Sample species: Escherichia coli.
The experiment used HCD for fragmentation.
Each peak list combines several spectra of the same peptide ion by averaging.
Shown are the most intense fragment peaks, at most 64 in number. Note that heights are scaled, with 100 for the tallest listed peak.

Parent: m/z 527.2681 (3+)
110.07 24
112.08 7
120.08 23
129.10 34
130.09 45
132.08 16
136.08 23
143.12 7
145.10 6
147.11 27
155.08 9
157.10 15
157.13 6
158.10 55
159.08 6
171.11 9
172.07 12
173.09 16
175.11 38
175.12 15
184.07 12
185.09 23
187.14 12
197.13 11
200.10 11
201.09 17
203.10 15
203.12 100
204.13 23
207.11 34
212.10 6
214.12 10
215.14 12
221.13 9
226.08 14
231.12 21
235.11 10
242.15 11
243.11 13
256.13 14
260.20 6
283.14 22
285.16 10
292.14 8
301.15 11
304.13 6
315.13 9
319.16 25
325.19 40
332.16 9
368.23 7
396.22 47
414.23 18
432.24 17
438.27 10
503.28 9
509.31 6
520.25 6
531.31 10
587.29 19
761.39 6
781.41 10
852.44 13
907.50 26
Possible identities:
  MVAENQPGHIDQIK [high, 90%]
PTMs: none
Molecular formula: C67H110N20O22S
Monoisotopic mass: 1578.7824 Da
From protein: DNA-binding transcriptional repressor Mlc (mlc, P50456)
Organism: Escherichia coli
Peak annotations: 203.12 -> a2; 130.09 -> y1-17; 129.10 -> y1-18; 147.11 -> y1; 907.50 -> y8; 110.07 -> immonium H; 283.14 -> int. QPG; 231.12 -> b2; 315.13 -> int. AEN; 503.28 -> y4; 292.14 -> int. PGH; 520.25 -> int. PGHID; 260.20 -> y2